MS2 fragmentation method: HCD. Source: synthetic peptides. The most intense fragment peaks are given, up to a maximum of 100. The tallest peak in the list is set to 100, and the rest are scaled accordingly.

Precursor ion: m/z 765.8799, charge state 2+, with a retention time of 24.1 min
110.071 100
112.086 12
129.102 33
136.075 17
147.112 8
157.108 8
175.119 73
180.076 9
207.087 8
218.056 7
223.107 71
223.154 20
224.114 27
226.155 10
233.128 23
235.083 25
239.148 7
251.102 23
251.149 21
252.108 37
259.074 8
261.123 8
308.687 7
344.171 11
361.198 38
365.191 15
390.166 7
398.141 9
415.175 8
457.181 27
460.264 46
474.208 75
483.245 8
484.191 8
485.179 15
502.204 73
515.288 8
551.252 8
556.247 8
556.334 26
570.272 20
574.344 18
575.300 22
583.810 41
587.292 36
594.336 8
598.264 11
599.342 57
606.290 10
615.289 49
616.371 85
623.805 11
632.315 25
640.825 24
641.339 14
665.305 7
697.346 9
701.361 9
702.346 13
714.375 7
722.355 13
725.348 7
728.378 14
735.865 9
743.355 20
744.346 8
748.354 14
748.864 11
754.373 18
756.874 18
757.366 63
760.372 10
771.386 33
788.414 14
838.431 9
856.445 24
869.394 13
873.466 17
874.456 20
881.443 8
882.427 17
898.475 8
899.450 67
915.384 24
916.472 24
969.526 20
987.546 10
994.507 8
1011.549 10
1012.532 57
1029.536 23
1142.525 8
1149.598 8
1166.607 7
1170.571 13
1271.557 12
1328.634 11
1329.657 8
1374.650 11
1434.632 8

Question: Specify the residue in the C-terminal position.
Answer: Arginine, i.e. R.

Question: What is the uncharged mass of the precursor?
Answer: The m/z less the proton mass (1.00728), all multiplied by 2, is 1529.745 Da.

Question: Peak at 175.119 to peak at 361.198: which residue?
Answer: The gap equals 186.079 and corresponds to tryptophan (W), which has a residue mass of 186.079.

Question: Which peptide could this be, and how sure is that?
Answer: SYNHLQGDVRWR
Est. probability: 99%
Competing matches: none in contention

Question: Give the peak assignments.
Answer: 110.071: immonium H | 112.086: immonium R-NH3 | 136.075: immonium Y | 157.108: y1-H2O | 175.119: y1 | 223.107: a2 | 223.154: int HL-CO | 224.114: int NH-CO | 251.102: b2 | 251.149: int HL | 252.108: int NH | 344.171: y2-NH3 | 361.198: y2 | 365.191: int NHL | 474.208: a4 | 484.191: b4-H2O | 485.179: b4-NH3 | 502.204: b4 | 515.288: y8^2 | 575.300: y9-NH3^2 | 583.810: y9^2 | 587.292: a5 | 598.264: b5-NH3 | 599.342: y4-NH3 | 615.289: b5 | 616.371: y4 | 632.315: y10-NH3^2 | 640.825: y10^2 | 714.375: y5-NH3 | 722.355: y11^2 | 725.348: b6-H2O | 743.355: b6 | 756.874: parent-H2O^2 | 757.366: parent-NH3^2 | 771.386: y6-NH3 | 788.414: y6 | 898.475: y7-H2O | 899.450: y7-NH3 | 915.384: b8 | 916.472: y7 | 1011.549: y8-H2O | 1012.532: y8-NH3 | 1149.598: y9-NH3 | 1166.607: y9 | 1170.571: b10

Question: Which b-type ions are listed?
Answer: b2, b4, b5, b6, b8 and b10.

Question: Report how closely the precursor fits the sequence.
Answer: From the calculated m/z, 765.8817, an error of -2.3 ppm follows.

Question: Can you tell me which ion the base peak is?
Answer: m/z 110.071 is due to immonium H, that is, the immonium ion of histidine.

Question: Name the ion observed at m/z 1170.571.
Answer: The peak at m/z 1170.571 is b10: the first 10 residues (SYNHLQGDVR), charge 1+.